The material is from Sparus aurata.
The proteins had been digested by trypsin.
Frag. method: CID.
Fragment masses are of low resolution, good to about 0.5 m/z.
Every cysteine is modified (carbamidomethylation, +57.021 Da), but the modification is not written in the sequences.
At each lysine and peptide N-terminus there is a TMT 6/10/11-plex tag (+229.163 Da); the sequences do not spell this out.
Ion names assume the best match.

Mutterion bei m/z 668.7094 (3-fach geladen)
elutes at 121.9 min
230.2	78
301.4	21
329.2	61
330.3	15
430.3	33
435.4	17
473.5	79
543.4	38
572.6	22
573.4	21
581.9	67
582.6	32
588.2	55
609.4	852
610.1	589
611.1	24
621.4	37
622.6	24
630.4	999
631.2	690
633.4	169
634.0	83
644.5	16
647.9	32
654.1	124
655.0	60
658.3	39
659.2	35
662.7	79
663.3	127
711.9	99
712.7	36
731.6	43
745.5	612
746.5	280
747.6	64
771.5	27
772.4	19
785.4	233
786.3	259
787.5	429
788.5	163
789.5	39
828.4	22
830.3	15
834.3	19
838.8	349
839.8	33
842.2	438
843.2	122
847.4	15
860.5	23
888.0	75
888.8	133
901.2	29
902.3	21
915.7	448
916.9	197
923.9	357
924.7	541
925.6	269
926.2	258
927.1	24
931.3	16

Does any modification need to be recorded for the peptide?
The answer is no.

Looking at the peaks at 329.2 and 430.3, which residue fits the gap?
Between the peaks lies a gap of 101.1, matching threonine (T), for which the residue mass is 101.0.

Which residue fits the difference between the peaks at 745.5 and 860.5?
gap=115.0; residue=aspartate (D); residue mass=115.0

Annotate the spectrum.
[(301.4, "a1"), (329.2, "b1"), (430.3, "b2"), (543.4, "b3"), (609.4, "y7++"), (630.4, "b7++"), (711.9, "b8++"), (731.6, "y9++"), (745.5, "y5"), (746.5, "y5 isotope"), (785.4, "b9++"), (787.5, "b5"), (788.5, "b5 isotope"), (838.8, "y11++"), (842.2, "b10++"), (860.5, "y6"), (915.7, "b11++")]

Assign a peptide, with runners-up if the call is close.
1) VTLEDKDYFLFR	very high